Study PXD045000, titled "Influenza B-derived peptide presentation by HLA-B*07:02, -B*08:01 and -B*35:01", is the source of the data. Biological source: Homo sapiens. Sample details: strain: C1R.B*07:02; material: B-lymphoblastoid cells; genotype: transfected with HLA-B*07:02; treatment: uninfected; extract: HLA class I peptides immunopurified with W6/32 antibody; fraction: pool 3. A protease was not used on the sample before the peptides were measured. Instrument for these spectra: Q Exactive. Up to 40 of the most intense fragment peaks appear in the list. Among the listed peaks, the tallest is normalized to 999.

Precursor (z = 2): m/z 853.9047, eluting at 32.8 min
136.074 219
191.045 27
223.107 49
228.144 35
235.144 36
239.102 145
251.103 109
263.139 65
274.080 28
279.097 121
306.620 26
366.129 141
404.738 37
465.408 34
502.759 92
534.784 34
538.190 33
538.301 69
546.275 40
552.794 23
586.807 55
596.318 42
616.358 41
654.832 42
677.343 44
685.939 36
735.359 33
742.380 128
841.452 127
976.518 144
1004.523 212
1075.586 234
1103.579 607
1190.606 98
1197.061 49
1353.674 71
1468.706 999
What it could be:
- ARPKSSDVYVSYDYG	confident
Mods: none
Formula: C76H111N19O26
Calculated monoisotopic mass: 1705.7948 Da
Bond coverage: 8 of 14
Protein: Sortilin-related receptor (SORL1, Q92673)
Residues: 128-142
Organism: Homo sapiens
Assignments:
136.074 219 Y immonium
191.045 27 none
223.107 49 int. SY-CO
228.144 35 b(2)
235.144 36 int. VY-CO
239.102 145 y(2)
251.103 109 int. SY
263.139 65 int. VY
274.080 28 none
279.097 121 int. YD
306.620 26 none
366.129 141 int. SYD
404.738 37 none
465.408 34 none
502.759 92 b(9)(2+)
534.784 34 none
538.190 33 none
538.301 69 none
546.275 40 none
552.794 23 none
586.807 55 b(11)-H2O(2+)
596.318 42 none
616.358 41 none
654.832 42 none
677.343 44 b(12)(2+)
685.939 36 none
735.359 33 none
742.380 128 b(7)
841.452 127 b(8)
976.518 144 a(9)
1004.523 212 b(9)
1075.586 234 a(10)
1103.579 607 b(10)
1190.606 98 b(11)
1197.061 49 none
1353.674 71 b(12)
1468.706 999 b(13)